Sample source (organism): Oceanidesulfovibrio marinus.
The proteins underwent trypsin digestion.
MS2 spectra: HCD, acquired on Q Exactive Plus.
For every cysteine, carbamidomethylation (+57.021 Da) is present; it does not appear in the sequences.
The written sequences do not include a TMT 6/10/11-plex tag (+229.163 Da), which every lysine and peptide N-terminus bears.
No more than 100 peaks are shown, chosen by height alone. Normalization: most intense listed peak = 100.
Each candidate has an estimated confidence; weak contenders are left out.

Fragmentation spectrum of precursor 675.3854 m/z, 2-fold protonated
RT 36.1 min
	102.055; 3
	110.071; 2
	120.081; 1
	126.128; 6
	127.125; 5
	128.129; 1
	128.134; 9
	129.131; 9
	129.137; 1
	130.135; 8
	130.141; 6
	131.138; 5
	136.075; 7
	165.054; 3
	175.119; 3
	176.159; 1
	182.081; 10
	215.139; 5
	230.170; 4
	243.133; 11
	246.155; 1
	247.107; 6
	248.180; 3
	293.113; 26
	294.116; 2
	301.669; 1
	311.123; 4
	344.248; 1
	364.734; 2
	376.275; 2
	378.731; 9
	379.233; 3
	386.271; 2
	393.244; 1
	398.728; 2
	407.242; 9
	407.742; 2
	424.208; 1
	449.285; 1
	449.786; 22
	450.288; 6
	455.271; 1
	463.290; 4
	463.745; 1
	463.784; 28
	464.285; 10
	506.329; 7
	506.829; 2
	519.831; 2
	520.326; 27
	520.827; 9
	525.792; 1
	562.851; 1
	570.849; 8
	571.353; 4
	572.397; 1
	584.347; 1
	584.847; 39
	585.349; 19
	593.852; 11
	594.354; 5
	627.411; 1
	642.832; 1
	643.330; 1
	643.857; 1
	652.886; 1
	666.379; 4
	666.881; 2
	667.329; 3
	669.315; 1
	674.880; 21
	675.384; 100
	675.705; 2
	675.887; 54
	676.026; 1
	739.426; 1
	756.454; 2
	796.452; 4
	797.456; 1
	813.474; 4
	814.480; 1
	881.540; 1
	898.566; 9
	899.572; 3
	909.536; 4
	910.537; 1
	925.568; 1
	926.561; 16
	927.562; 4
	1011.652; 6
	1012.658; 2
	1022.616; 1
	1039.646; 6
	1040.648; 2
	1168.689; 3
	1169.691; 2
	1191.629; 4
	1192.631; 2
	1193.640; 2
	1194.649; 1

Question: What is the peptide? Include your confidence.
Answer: RLGAEGIIEY - 0.99

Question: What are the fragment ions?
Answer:
| m/z | ion |
|---|---|
| 102.055 | Imm-E |
| 126.128 | reporter ion |
| 127.125 | reporter ion |
| 128.129 | reporter ion |
| 128.134 | reporter ion |
| 129.131 | reporter ion |
| 129.137 | reporter ion |
| 130.135 | reporter ion |
| 130.141 | reporter ion |
| 131.138 | reporter ion |
| 136.075 | Imm-Y |
| 182.081 | y1 |
| 215.139 | int IE-CO |
| 230.170 | tag ion |
| 243.133 | int IE |
| 293.113 | y2-H2O |
| 294.116 | y2-H2O iso1 |
| 311.123 | y2 |
| 378.731 | b5++ |
| 379.233 | b5++ iso1 |
| 386.271 | b1 |
| 398.728 | b6-NH3++ |
| 407.242 | b6++ |
| 407.742 | b6++ iso1 |
| 424.208 | y3 |
| 455.271 | b7-NH3++ |
| 463.784 | b7++ |
| 464.285 | b7++ iso1 |
| 520.326 | b8++ |
| 520.827 | b8++ iso1 |
| 584.847 | b9++ |
| 585.349 | b9++ iso1 |
| 627.411 | b4 |
| 666.379 | precursor-H2O++ |
| 666.881 | precursor-H2O++ iso1 |
| 675.384 | precursor++ |
| 675.887 | precursor++ iso1 |
| 739.426 | b5-NH3 |
| 756.454 | b5 |
| 796.452 | b6-NH3 |
| 797.456 | b6-NH3 iso1 |
| 813.474 | b6 |
| 814.480 | b6 iso1 |
| 898.566 | a7 |
| 899.572 | a7 iso1 |
| 909.536 | b7-NH3 |
| 910.537 | b7-NH3 iso1 |
| 926.561 | b7 |
| 927.562 | b7 iso1 |
| 1011.652 | a8 |
| 1012.658 | a8 iso1 |
| 1022.616 | b8-NH3 |
| 1039.646 | b8 |
| 1040.648 | b8 iso1 |
| 1168.689 | b9 |
| 1169.691 | b9 iso1 |

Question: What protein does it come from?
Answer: ATP phosphoribosyltransferase (hisG, A0A6P1ZJL5), residues 278 to 287.

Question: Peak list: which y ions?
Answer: y1, y2 and y3.